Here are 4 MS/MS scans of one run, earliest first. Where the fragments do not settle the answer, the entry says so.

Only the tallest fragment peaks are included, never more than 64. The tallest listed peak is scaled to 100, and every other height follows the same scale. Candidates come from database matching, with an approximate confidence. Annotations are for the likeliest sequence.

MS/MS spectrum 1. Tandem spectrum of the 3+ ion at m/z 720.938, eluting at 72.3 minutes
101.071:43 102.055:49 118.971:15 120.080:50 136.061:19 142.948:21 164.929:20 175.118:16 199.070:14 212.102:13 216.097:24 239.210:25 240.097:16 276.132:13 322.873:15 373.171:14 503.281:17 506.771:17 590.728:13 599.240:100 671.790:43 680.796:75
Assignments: no assignments
Top candidate: none found

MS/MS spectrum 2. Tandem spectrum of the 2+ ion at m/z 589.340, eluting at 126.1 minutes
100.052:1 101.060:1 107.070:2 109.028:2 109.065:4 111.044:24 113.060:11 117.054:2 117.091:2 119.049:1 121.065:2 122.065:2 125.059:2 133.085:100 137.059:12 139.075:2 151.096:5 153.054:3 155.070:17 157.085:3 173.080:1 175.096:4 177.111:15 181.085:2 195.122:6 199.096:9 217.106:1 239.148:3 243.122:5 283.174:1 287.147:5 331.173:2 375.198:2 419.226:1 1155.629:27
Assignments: 375.198 is y3 +AER
Top candidate: (tmt)-AILEFAER
Chance of being right: 35%
Other contenders: nothing close

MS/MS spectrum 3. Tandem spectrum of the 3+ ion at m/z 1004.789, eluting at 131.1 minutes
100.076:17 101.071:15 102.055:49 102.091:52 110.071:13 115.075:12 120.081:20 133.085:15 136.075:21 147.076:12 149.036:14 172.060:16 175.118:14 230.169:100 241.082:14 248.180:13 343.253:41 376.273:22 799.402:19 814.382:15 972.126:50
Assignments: no assignments
Top candidate: no peptide assigned

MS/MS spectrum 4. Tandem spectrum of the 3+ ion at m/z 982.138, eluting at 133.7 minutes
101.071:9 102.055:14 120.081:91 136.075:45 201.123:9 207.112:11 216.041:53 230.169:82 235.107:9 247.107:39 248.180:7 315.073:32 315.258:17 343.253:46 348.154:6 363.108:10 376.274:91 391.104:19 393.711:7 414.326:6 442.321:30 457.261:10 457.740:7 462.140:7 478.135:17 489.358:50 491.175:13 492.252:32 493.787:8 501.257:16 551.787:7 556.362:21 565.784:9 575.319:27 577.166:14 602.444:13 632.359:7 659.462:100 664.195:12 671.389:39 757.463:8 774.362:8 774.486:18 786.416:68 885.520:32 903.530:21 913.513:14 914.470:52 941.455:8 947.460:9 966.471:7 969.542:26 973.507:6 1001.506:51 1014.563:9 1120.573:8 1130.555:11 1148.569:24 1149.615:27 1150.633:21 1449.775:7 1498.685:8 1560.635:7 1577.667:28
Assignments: no assignments
Top candidate: not identified

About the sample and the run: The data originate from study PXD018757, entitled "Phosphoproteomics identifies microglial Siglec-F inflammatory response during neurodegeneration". This sample is of Mus musculus origin. Experimental condition: method: TMT labelled, phosphopeptide enrichment, LC-MS/MS; extract: phosphotyrosine enrichment. Proteins were proteolysed with trypsin. Fragmentation was done with HCD.